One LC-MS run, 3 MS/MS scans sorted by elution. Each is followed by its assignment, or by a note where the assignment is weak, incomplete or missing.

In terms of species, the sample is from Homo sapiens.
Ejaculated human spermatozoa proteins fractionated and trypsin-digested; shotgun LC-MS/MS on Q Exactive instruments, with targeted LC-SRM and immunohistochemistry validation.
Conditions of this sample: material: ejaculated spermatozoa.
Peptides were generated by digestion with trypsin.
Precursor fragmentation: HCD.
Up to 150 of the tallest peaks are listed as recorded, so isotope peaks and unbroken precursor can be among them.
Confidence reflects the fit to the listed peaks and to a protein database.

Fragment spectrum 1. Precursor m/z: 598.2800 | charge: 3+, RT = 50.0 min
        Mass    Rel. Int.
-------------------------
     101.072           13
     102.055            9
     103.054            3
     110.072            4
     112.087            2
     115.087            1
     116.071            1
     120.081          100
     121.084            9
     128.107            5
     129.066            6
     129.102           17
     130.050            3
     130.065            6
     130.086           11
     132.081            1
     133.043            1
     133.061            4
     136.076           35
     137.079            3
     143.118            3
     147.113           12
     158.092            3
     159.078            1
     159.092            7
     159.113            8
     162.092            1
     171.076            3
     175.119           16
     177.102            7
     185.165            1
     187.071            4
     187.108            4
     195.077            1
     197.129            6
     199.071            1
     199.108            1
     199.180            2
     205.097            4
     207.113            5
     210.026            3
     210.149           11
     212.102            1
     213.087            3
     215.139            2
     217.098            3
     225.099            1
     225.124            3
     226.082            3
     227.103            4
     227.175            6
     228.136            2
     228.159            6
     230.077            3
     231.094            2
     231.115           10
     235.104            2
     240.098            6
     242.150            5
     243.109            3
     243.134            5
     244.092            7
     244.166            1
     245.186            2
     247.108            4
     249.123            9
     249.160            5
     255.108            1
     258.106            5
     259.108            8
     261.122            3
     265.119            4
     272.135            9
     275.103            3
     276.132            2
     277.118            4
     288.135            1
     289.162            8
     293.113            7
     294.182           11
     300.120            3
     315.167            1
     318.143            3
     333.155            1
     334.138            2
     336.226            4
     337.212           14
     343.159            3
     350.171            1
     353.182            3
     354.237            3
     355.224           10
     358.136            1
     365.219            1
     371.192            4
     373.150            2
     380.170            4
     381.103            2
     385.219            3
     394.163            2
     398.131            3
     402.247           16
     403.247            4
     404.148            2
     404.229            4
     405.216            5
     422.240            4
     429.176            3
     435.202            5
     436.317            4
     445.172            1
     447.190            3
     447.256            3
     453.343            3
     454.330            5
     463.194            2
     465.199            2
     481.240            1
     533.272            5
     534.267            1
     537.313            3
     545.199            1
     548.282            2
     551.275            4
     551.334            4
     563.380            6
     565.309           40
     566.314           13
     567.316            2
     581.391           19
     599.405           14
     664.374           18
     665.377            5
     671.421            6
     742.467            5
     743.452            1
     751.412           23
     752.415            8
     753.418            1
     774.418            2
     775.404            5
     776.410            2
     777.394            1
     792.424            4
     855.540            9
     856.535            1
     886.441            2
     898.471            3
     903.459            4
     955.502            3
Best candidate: EFGFQNN[Deamidated]GFSVYINR (75%); alternatively EFGFQN[Deamidated]NGFSVYINR (15%); alternatively EFGFQ[Deamidated]NNGFSVYINR (10%)
Positional isomers that this scan does not fully resolve.
Protein's organism: Homo sapiens
Fragment assignments (best match): 120.081 imm F; 565.309 y4; 136.076 imm Y; 751.412 y6; 664.374 y5; 402.247 y3; 175.119 y1; 566.314 y4 13C; 101.072 imm Q; 102.055 a1; 272.135 y2-17; 249.123 a2; 121.084 imm F 13C; 752.415 y6 13C; 259.108 b2-18; 289.162 y2; 159.113 internal SV-28; 177.102 internal FG-28; 665.377 y5 13C; 187.108 internal SV; 277.118 b2; 403.247 y3 13C; 205.097 internal FG; 955.502 y8; 158.092 y1-17; 137.079 imm Y 13C; 230.077 internal NN[Deamidated]; 385.219 y3-17; 898.471 y7; 243.109 internal QN; 463.194 b4-18; 548.282 y4-17; 112.087 imm R-17; 567.316 y4 13C2; 228.136 internal IN; 276.132 internal FQ; 334.138 b3; 333.155 internal GFQ; 358.136 internal QNN[Deamidated]; 753.418 y6 13C2; 350.171 internal SVY

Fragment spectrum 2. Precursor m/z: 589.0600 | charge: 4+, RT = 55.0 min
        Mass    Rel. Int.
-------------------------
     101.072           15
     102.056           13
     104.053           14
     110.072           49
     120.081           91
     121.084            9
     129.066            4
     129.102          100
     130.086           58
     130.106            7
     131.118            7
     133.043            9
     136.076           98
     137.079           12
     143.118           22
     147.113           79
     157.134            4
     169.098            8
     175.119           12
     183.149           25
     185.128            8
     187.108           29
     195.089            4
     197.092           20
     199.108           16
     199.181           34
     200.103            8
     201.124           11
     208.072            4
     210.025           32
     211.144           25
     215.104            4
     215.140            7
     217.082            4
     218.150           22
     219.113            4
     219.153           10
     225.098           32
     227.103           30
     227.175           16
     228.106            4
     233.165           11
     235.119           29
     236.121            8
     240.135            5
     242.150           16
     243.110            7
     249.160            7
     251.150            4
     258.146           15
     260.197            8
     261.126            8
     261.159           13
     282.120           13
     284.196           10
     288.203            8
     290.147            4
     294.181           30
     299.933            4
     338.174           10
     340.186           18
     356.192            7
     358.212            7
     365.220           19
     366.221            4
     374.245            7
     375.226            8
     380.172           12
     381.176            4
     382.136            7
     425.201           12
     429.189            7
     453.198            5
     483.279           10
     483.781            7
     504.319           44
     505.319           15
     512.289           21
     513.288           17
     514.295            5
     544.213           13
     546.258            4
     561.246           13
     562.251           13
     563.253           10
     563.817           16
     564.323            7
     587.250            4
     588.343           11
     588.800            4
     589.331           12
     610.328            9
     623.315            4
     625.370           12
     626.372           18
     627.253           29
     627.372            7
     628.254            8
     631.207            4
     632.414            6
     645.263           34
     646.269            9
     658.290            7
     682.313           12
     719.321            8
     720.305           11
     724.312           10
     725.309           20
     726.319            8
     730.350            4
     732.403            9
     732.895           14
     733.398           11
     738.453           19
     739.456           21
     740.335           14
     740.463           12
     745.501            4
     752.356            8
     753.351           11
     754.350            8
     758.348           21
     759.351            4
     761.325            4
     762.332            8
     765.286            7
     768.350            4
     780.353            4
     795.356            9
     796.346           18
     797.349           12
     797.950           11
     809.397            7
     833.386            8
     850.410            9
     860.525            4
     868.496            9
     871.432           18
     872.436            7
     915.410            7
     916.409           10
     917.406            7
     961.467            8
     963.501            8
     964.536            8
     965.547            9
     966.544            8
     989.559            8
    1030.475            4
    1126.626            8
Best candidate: SHGFDTLLQN[Deamidated]LHEDLKPLFK (45%); alternatively SHGFDTLLQ[Deamidated]NLHEDLKPLFK (30%); alternatively SHGFDTLLQNLHEDLKPLFK via the M+1 peak (25%)
Protein's organism: Homo sapiens
Fragment assignments (best match): 129.102 y1-18; 120.081 imm F; 147.113 y1; 130.086 y1-17; 110.072 imm H; 504.319 y4; 645.263 b6; 225.098 b2; 294.181 y2; 627.253 b6-18; 758.348 b7; 871.432 b8; 563.817 y9^2; 505.319 y4 13C; 101.072 imm Q; 732.895 y12-18^2; 740.335 b7-18; 102.056 imm E; 544.213 b5; 282.120 b3; 733.398 y12-18^2 13C; 646.269 b6 13C; 121.084 imm F 13C; 1126.626 y9; 989.559 y8; 628.254 b6-18 13C; 130.106 y1-18 13C; 872.436 b8 13C; 429.189 b4; 358.212 internal PLF; 382.136 internal HED; 564.323 y9^2 13C; 632.414 y5; 860.525 y7; 745.501 y6; 759.351 b7 13C; 730.350 a7

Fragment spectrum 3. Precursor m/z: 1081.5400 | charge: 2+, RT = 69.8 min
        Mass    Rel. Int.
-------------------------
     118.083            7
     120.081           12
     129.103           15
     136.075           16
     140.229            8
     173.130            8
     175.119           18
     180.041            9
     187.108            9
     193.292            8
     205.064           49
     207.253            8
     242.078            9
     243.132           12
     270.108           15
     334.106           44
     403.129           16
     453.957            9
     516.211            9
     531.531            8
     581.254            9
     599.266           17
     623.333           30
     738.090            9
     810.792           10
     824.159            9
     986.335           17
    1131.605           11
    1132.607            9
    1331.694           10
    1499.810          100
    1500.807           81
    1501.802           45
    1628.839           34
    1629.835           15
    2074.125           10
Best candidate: M[Oxidation]GESLEPASLFVYVWYVR (90%)
Calculated monoisotopic mass: 2161.0554 Da
Precursor error: +4.6 ppm
Bonds covered: 8 of 17
Protein's organism: Homo sapiens
Fragment assignments: 1499.810 y12; 1500.807 y12 13C; 205.064 b2; 1501.802 y12 13C2; 334.106 b3; 1628.839 y13; 623.333 y4; 175.119 y1; 599.266 b6-64; 136.075 imm Y; 403.129 b4-18; 1629.835 y13 13C; 270.108 b3-64; 243.132 internal LE; 120.081 imm F; 1131.605 y8; 1331.694 y10; 1132.607 y8 13C; 516.211 b5-18